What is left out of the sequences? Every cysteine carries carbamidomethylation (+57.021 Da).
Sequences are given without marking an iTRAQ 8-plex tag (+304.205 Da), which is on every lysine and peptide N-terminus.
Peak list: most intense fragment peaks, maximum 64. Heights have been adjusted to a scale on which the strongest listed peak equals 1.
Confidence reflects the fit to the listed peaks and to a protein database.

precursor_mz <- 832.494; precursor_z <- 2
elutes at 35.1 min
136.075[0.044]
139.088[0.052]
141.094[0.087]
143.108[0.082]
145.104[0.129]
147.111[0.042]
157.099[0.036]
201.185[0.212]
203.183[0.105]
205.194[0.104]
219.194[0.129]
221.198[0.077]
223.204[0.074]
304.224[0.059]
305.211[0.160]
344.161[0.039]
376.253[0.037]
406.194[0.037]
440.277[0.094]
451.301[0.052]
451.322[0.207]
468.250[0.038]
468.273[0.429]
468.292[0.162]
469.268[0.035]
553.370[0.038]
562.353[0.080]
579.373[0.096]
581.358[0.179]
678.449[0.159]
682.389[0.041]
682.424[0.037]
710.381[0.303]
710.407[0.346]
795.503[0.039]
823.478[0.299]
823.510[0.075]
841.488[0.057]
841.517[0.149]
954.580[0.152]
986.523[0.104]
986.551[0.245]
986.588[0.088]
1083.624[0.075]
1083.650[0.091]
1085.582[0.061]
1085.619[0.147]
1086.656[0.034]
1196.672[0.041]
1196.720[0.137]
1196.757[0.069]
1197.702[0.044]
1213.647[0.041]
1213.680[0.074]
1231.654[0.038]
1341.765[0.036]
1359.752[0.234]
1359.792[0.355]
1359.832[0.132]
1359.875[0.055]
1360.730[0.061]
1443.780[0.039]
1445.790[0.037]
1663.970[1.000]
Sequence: YIEIYVQK (almost certain)
PTMs: only the fixed ones | Formula: C65[13C]14H126N16[15N]2O20 | Intensity explained: 40% | Backbone bonds with an ion: 7 of 7 | Order taken from the database: none
Interpreted peaks:
- 451.322: y1
- 579.373: y2
- 678.449: y3
- 841.517: y4
- 954.580: y5
- 1083.624: y6
- 1196.720: y7
- 468.273: b1
- 581.358: b2
- 710.407: b3
- 823.478: b4
- 986.551: b5
- 1085.619: b6
- 1213.680: b7
- 562.353: y2-NH3
- 1196.672: b7-NH3
- 440.277: a1
- 553.370: a2
- 136.075: immonium Y
- 305.211: tag ion

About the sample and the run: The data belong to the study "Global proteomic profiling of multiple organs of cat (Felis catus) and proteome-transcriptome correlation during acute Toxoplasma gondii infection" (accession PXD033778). Sample: Felis catus. Experimental condition: time: 7 days post-infection. Proteins were subjected to digestion with trypsin. Source instrument: TripleTOF 5600.